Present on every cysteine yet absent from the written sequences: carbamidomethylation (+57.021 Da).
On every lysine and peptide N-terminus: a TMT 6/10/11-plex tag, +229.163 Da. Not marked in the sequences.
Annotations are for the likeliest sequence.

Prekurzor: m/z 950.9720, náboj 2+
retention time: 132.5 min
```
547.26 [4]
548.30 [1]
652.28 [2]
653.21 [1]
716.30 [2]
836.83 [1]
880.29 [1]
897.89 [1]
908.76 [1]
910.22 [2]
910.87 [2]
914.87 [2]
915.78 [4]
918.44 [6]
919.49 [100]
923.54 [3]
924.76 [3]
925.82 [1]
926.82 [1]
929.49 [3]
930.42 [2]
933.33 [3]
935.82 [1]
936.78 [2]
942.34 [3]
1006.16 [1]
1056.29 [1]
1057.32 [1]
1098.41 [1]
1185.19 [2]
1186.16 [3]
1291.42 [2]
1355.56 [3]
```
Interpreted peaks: b3 (547.26), b8 (1185.19), b6-H2O (910.22), b3 M+1 (548.30)
Proposed sequence: DSDFSFQEPIM[Oxidation]ALR
Estimated probability: 60%
Precursor neutral mass: 1899.929 Da

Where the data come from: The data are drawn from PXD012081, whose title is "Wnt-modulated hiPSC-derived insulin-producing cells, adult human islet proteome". Sample source (organism): Homo sapiens. Sample conditions: run type: fraction series; material: hiPSC-derived pancreatic endocrine cells and adult pancreatic islets (mixed in TMT pool); extract: basic pH reversed-phase peptide fraction. enzyme=trypsin. These are CID spectra acquired on Orbitrap Fusion. Fragments were measured at unit resolution, so match them within 0.5 m/z.